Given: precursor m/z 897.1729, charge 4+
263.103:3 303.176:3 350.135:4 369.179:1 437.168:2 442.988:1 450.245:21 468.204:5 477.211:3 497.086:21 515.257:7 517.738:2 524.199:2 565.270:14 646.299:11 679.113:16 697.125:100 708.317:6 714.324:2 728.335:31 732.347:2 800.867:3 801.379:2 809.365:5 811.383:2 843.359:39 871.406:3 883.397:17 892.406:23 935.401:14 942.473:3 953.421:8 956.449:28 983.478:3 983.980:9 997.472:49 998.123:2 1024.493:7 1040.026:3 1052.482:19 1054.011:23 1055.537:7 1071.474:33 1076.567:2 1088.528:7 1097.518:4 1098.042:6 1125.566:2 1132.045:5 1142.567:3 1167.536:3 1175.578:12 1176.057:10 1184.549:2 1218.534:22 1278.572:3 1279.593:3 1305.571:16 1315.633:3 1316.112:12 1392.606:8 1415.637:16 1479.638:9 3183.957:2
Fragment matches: 303.176 is y2+ +QR; 450.245 is y3+ +F; 565.270 is y4+ +D; 728.335 is y5+ +Y; 843.359 is y6+ +D; 956.449 is y7+ +L; 1071.474 is y8+ +D; 1218.534 is y9+ +F; 1305.571 is y10+ +S; 1392.606 is y11+ +S; 1479.638 is y12+ +S; 515.257 is b5+; 646.299 is b6+ +M; 809.365 is b7+ +Y; 953.421 is b9+ +GS; 477.211 is b9++; 1052.482 is b10+ +V; 1278.572 is b12+ +PE; 1415.637 is b13+ +H; 708.317 is b13++; 892.406 is b17++; 997.472 is b19++ +PL; 1054.011 is b20++ +L; 1097.518 is b21++ +S; 1184.549 is b23++ +SS; 1315.633 is b25++ +FD; 935.401 is b9-H2O+; 468.204 is b9-H2O++; 517.738 is b10-H2O++; 883.397 is b17-H2O++; 1088.528 is b21-H2O++; 1132.045 is b22-H2O++; 1175.578 is b23-H2O++; 1176.057 is b23-NH3++; 1024.493 is a10+; 263.103 is FD internal; 350.135 is SFD internal; 369.179 is PSPS internal; 437.168 is SSFD internal
Candidates, best first:
1) RSAAEMYGSVPEHPSPSPLLSSSFDLDYDFQR [99%]
Cleavages seen: 20 of 31
From protein: Heterogeneous nuclear ribonucleoproteins C1/C2 (Hnrnpc, Q9Z204)
Precursor neutral mass: 3584.662 Da
Order not shown by the fragments: R1-E5, G8-S9, P11-E12, P14-S17, P18-L19, Q31-R32

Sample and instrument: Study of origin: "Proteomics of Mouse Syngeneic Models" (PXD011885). The sample was sourced from Mus musculus. Sample details: strain: 4T1; tumor type: breast cancer; extract: membrane-enriched fraction. Proteins were digested with trypsin. The peptide ions were fragmented by HCD; the mass spectrometer was Q Exactive.